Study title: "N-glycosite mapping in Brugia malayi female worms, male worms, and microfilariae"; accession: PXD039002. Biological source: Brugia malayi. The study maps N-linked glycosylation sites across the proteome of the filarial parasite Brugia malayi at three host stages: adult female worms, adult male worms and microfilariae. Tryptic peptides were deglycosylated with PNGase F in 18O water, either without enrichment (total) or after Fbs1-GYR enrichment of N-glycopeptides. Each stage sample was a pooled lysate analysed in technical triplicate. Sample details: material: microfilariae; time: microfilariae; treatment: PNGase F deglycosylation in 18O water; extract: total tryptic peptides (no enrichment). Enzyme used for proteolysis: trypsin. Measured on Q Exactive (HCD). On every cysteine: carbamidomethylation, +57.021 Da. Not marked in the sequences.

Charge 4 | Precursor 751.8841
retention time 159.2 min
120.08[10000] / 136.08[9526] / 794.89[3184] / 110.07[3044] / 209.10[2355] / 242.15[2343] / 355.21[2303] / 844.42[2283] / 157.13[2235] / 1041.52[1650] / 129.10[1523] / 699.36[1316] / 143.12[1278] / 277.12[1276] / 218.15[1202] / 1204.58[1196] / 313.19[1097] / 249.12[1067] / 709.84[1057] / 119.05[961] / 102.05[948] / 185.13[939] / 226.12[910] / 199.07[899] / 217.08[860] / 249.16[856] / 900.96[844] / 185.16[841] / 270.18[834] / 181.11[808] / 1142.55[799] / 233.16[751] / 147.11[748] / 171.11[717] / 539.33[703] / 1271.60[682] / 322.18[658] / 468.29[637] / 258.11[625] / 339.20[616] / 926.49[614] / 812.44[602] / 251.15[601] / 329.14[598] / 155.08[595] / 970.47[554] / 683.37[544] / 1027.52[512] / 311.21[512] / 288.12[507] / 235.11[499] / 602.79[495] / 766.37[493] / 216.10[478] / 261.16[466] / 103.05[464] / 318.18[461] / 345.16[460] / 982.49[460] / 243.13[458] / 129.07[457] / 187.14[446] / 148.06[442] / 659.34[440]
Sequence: AIGALQEASEAYLVGLFEDTNLCAIHAK [almost certain]
Modified residues: only the fixed ones
Elemental formula: C133H210N34O43S
Calculated mass: 3003.5012 Da
Precursor error: +2.0 ppm
Matched intensity: 90%
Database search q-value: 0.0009
Observed mass: 3003.507 Da
Fragment ions: 102.05 = Imm-E; 110.07 = Imm-H; 120.08 = Imm-F; 129.07 = int GA; 129.10 = y1-H2O; 136.08 = Imm-Y; 143.12 = int IG-CO; 147.11 = y1; 157.13 = a2; 171.11 = int IG; 181.11 = int HA-CO; 185.13 = b2; 199.07 = int SE-H2O; 209.10 = int HA; 216.10 = int TN; 217.08 = int SE; 218.15 = y2; 233.16 = int LF-CO; 235.11 = int AY; 242.15 = b3; 249.12 = int FE-CO; 251.15 = int IH; 258.11 = int QE; 261.16 = int LF; 270.18 = int LVG; 277.12 = int FE; 288.12 = int EAS; 313.19 = b4; 318.18 = int GLF; 322.18 = int AIH; 329.14 = int QEA; 345.16 = int LCA; 355.21 = y3; 468.29 = y4; 539.33 = y5; 683.37 = b7; 699.36 = y6; 709.84 = y12++; 766.37 = y13++; 794.89 = y14++; 812.44 = y7; 844.42 = y15++; 900.96 = y16++; 926.49 = y8; 970.47 = b10; 982.49 = y17++; 1027.52 = y9; 1041.52 = b11; 1142.55 = y10; 1204.58 = b12; 1271.60 = y11